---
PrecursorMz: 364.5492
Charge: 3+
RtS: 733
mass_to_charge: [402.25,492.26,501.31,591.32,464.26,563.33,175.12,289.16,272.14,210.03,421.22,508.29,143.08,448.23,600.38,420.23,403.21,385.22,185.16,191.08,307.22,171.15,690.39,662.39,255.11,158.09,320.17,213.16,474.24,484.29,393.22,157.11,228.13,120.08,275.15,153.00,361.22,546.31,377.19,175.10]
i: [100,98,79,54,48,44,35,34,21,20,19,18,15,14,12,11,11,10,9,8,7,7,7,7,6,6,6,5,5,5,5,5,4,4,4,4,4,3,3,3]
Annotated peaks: y1 +R = 175.12, y2 +N = 289.16, y3 +L = 402.25, y4 +V = 501.31, y5 +V = 600.38, b2 +RY = 320.17, b3 +T = 421.22, b4 +A = 492.26, b5 +V = 591.32, b6 +V = 690.39, y1-H2O = 157.11, y1-NH3 = 158.09, y2-NH3 = 272.14, y3-NH3 = 385.22, y4-NH3 = 484.29, b3-H2O = 403.21, b4-H2O = 474.24, a3 = 393.22, a4 = 464.26, a5 = 563.33, a6 = 662.39, VL-CO internal = 185.16, VL internal = 213.16, LN internal = 228.13
ID: RYTAVVLNR (confidence 99%)
Monoisotopic mass: 1090.6247 Da
Mass error: +1.0 ppm
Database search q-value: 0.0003
Protein match: Endoribonuclease Dicer (Dicer1, Q8R418)
Location: 451-459
Taxon: Mus musculus
Order not fixed by the main ion series: R1-Y2

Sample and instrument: The sample was prepared from Mus musculus. The proteins underwent trypsin digestion. Measured on Q Exactive HF-X (HCD).